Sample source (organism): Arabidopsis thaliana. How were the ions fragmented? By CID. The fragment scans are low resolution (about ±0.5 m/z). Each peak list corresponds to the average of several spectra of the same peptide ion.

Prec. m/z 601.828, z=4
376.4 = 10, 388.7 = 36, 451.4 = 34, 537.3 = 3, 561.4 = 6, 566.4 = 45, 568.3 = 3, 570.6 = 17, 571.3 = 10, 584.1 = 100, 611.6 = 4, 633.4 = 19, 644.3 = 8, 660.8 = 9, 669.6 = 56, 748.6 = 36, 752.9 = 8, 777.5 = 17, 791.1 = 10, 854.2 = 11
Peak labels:
451.4 → y1
566.4 → y2
570.6 → y7^2
669.6 → y9^2
376.4 → b1
584.1 → b8^2
633.4 → b9^2
748.6 → b11^2
660.8 → y9-18^2 or y9-17^2
Proposed sequence: [iTRAQ8plex]-AVGMLYQVVDDITEDK[iTRAQ8plex] - 90%
Calculated monoisotopic mass: 2403.2817 Da | Share of listed intensity explained: 74% | Source protein: Heterodimeric geranylgeranyl pyrophosphate synthase small subunit, chloroplastic (GGR, Q39108) | Residues: 252-267 | Protein's organism: Arabidopsis thaliana | Residues the ladder does not order: V2-Q7, I12-E14